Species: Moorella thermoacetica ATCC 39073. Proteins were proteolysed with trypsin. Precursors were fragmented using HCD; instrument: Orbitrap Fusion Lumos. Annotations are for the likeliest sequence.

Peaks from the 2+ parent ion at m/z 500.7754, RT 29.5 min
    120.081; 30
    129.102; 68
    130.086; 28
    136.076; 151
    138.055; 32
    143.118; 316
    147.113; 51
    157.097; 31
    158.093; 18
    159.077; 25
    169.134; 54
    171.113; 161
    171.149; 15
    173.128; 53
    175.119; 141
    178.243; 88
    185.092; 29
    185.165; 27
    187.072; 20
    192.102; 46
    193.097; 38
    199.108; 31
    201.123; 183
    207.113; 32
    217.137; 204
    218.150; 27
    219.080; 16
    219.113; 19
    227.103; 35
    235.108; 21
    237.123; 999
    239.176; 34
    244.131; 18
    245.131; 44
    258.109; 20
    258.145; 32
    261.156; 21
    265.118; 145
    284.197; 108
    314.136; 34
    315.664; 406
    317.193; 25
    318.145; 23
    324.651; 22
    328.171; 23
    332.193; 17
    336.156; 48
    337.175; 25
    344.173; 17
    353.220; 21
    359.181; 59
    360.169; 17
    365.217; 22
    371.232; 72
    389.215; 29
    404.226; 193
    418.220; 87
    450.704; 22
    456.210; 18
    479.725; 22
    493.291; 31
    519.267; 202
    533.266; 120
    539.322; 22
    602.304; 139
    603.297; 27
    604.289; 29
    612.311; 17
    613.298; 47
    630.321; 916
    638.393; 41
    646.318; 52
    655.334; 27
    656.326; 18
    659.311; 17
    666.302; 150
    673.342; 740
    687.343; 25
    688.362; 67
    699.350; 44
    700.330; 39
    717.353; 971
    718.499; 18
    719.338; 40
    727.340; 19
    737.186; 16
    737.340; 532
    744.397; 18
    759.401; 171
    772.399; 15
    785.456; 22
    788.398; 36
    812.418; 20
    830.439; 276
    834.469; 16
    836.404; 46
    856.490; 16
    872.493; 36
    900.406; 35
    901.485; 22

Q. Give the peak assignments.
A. 175.119 y1 +R, 317.193 y3 +AA, 404.226 y4 +S, 533.266 y5 +E, 630.321 y6 +P, 315.664 y6++, 717.353 y7 +S, 359.181 y7++, 830.439 y8 +I, 171.113 b2 +GL, 284.197 b3 +I, 371.232 b4 +S, 158.093 y1-NH3, 612.311 y6-H2O, 613.298 y6-NH3, 700.330 y7-NH3, 353.220 b4-H2O, 143.118 a2, 157.097 int SP-CO, 159.077 int SA, 173.128 int IS-CO, 185.092 int SP, 199.108 int PE-CO, 201.123 int IS, 227.103 int PE, 314.136 int SPE, 456.210 int PESAA

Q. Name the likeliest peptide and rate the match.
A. GLISPESAAR [confident]
Likely also present: TYAM[Oxidation]TGWR (2+, m/z 501.23): 265.118 b2, 336.156 b3, 418.220 y3, 519.267 y4, 666.302 y5, 737.340 y6, 900.406 y7